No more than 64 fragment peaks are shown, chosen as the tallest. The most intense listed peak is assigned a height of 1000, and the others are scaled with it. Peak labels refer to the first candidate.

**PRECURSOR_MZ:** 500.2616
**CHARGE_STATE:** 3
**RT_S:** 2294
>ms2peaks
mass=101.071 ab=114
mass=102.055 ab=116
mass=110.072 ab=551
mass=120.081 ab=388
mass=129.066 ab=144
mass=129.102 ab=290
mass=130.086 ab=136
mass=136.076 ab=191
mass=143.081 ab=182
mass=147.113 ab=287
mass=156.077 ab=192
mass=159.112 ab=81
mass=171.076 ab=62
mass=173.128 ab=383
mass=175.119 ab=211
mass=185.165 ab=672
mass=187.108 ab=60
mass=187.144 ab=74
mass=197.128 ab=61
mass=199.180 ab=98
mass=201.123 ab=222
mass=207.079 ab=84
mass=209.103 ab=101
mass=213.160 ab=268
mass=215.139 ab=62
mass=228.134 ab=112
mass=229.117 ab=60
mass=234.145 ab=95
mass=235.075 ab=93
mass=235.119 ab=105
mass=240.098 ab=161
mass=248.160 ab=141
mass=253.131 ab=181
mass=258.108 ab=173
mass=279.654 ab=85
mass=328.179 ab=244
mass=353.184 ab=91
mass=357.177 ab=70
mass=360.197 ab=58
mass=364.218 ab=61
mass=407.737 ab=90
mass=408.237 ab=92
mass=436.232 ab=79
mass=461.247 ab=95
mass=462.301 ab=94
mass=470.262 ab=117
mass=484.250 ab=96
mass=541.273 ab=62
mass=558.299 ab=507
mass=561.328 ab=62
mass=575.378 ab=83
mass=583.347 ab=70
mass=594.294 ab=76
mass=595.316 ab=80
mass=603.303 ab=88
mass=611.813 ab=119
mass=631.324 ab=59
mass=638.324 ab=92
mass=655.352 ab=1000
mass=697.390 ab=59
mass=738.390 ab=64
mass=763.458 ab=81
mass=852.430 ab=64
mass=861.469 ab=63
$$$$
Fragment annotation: imm. Q = 101.071, imm. E = 102.055, y1+ = 175.119, a2+ = 185.165, b2+ = 213.160, y5++ = 279.654, y6++ = 328.179, PPTG internal = 353.184, VEQ internal = 357.177, y3+ = 360.197, y4+ = 461.247, b4+ = 470.262, y5-NH3+ = 541.273, y5+ = 558.299, b5+ = 583.347, y6-NH3+ = 638.324, y6+ = 655.352, b6+ = 697.390, y7-CH4SO+ = 738.390, y8-CH4SO+ = 852.430
Plausible peptides:
1. IVEQLNM(+15.99)PPTGQR [high]
Molecular formula: C63H107N19O21S
Intensity explained: 40%
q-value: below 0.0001
Measured neutral mass: 1497.763 Da

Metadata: The biological source of the sample is Drosophila melanogaster. Enzyme used for proteolysis: trypsin. Note that the data were acquired on Q Exactive with HCD fragmentation.